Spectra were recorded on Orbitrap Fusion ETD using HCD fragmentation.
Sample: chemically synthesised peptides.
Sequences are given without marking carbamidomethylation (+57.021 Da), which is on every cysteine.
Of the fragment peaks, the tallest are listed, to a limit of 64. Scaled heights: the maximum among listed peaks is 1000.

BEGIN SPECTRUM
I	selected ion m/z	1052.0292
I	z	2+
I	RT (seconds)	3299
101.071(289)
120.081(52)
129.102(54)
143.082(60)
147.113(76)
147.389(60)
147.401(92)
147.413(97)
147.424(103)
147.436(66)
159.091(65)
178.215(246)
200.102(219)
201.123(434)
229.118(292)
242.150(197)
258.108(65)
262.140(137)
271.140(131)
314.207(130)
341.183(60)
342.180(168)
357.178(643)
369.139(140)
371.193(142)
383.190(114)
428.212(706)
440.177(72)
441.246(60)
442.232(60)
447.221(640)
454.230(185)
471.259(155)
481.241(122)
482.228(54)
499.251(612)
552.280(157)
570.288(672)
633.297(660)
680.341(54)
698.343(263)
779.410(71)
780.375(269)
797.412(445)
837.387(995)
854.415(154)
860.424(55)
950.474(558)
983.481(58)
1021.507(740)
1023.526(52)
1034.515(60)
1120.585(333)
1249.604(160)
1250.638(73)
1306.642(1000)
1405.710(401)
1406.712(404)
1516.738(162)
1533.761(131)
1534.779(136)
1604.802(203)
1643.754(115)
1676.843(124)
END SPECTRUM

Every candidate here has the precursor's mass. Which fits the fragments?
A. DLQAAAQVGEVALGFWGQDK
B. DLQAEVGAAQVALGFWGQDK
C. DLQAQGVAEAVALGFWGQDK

Answer: A

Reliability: 0.99
Fragment ions: 147.11 -> y1; 262.14 -> y2; 447.22 -> y4; 633.30 -> y5; 780.38 -> y6; 837.39 -> y7; 950.47 -> y8; 1021.51 -> y9; 1120.59 -> y10; 1249.60 -> y11; 1306.64 -> y12; 1405.71 -> y13; 1533.76 -> y14; 1604.80 -> y15; 229.12 -> b2; 357.18 -> b3; 428.21 -> b4; 499.25 -> b5; 570.29 -> b6; 698.34 -> b7; 797.41 -> b8; 983.48 -> b10; 129.10 -> y1-H2O; 1516.74 -> y14-NH3; 481.24 -> b5-H2O; 482.23 -> b5-NH3; 552.28 -> b6-H2O; 680.34 -> b7-H2O; 779.41 -> b8-H2O; 201.12 -> a2; 471.26 -> a5; 143.08 -> AA internal; 200.10 -> QA internal; 242.15 -> LQ internal; 271.14 -> QAA internal; 342.18 -> QAAA internal; 101.07 -> Q immonium; 120.08 -> F immonium; 159.09 -> W immonium; 1406.71 -> y13 iso1; 1534.78 -> y14 iso1